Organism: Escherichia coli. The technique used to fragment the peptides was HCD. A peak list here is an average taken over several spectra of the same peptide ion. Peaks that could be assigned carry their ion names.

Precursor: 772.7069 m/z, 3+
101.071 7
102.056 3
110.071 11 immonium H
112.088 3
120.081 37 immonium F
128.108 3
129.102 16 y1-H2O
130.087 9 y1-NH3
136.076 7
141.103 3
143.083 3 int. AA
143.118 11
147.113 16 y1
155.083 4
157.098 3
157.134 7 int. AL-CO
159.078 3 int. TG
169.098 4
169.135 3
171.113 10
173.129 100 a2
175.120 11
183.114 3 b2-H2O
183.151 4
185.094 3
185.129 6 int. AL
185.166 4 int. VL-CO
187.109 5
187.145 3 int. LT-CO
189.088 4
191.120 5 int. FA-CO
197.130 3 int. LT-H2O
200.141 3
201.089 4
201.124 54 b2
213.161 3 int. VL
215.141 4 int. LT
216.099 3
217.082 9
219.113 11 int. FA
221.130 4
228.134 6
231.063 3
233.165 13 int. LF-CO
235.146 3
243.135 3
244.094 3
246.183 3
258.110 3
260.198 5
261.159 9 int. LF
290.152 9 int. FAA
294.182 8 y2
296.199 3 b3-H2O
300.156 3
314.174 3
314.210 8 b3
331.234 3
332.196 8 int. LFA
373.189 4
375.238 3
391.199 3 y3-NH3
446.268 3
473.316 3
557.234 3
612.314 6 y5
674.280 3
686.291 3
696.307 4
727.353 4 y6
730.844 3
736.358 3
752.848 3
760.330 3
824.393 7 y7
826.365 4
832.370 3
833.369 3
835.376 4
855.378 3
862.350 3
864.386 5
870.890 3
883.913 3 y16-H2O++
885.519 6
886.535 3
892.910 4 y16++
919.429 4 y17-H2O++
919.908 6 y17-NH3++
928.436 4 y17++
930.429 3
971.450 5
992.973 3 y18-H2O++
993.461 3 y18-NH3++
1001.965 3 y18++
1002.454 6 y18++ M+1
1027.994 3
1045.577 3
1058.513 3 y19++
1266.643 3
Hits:
1. TVLFAALTGSLENHPDGFNFK plus a potassium ion in place of a proton (+37.956 Da), site not determined (highly likely, 90%)
Taxon: Escherichia coli